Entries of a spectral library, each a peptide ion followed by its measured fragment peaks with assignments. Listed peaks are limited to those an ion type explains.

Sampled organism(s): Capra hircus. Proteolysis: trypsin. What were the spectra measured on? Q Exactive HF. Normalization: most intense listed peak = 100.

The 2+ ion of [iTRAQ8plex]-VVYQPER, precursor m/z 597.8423
101.071	21	imm(Q)
102.055	10	imm(E)
112.087	13	imm(R-NH3)
136.076	40	imm(Y)
158.093	11	y1-NH3+
175.119	100	y1+
287.136	9	y2-NH3+
376.284	11	a1+
384.188	81	y3-NH3+
401.216	46	y3+
404.276	68	b1+
503.344	38	b2+
512.244	9	y4-NH3+
529.277	12	y4+
666.413	11	b3+
692.336	43	y5+
791.404	69	y6+
794.463	12	b4+
How sure: 95%

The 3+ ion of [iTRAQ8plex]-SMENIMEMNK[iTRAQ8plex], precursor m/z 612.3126
102.055	19	imm(E)
104.053	50	imm(M)
226.082	4	EN-H2O internal
233.096	7	ME-CO internal
243.079	3	ME-H2O internal
244.092	4	EN internal
261.091	11	ME internal
305.208	15	cleaved tag
392.240	17	b1+
451.315	23	y1+
495.288	5	a2+
505.270	4	b2-H2O+
523.283	16	b2+
548.335	4	y2-NH3+
565.364	17	y2+
624.326	4	a3+
652.325	31	b3+
738.373	6	a4+
766.366	100	b4+
825.436	7	y4+
851.454	11	a5+
879.449	23	b5+
956.483	3	y5+
1010.489	4	b6+
1139.520	3	b7+
How sure: 99%

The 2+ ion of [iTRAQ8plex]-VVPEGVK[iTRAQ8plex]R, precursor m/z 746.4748
112.087	3	imm(R-NH3)
157.096	4	GV internal
175.119	14	y1+
376.286	19	a1+
404.278	100	b1+
475.351	7	a2+
495.307	7	y6++
503.346	28	b2+
544.840	5	y7++
763.507	26	y4+
892.543	6	y5+
971.590	4	y6-H2O+
972.582	14	y6-NH3+
989.601	92	y6+
1071.653	6	y7-NH3+
1088.670	59	y7+
How sure: 95%

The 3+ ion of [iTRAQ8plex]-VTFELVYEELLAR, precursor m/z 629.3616
102.055	50	imm(E)
136.075	90	imm(Y)
175.119	44	y1+
259.092	26	EE internal
404.276	52	b1+
472.318	28	y4+
505.331	25	b2+
601.371	26	y5+
652.390	27	b3+
730.408	45	y6+
781.432	100	b4+
893.475	61	y7+
894.509	49	b5+
992.550	21	y8+
How sure: 90%

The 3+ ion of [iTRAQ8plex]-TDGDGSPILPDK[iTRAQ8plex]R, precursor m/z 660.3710
175.119	29	y1+
183.150	32	PI-CO internal
211.144	21	PI internal
304.212	100	y2++
305.210	15	cleaved tag
324.229	6	PIL internal
406.254	19	b1+
410.254	16	y4++
466.793	10	y5++
521.284	43	b2+
571.864	25	y7++
590.389	8	y2-NH3+
607.417	72	y2+
643.887	15	y9++
675.320	7	b4-H2O+
693.331	28	b4+
729.915	9	y11++
750.350	23	b5+
802.468	19	y4-NH3+
837.385	52	b6+
932.584	29	y5+
1019.531	9	a8+
1045.663	9	y6+
1047.517	13	b8+
1142.720	36	y7+
1160.616	7	b9+
1286.775	9	y9+
How sure: 99%